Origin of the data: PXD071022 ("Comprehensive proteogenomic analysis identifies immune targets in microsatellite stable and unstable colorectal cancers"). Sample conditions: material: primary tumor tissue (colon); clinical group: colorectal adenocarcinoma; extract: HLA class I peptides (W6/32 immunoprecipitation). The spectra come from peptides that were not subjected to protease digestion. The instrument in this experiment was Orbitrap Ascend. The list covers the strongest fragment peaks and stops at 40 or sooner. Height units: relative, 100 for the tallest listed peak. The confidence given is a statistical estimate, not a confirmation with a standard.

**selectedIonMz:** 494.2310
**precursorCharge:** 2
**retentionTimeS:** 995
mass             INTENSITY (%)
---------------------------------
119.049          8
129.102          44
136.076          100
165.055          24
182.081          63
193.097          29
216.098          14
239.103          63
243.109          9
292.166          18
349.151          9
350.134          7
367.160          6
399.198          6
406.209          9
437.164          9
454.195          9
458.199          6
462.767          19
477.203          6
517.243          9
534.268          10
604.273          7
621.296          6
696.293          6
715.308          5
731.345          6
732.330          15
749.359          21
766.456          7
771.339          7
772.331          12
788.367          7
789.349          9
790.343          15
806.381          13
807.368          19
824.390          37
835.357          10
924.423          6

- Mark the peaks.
  136.076 immonium Y
182.081 y1
216.098 internal QS
239.103 y2
243.109 internal NQ
292.166 b2
349.151 y3-H2O
350.134 y3-NH3
367.160 y3
406.209 b3
437.164 y4-NH3
454.195 y4
458.199 internal NQSQ
517.243 b4-NH3
534.268 b4
604.273 b5-NH3
621.296 b5
696.293 y6
731.345 b6-H2O
732.330 b6-NH3
749.359 b6
788.367 b7-H2O
789.349 b7-NH3
806.381 b7
807.368 y7-NH3
824.390 y7

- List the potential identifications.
  YKNQSQGY (0.99)

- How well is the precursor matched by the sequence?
  +1.7 ppm, based on a calculated m/z of 494.2302.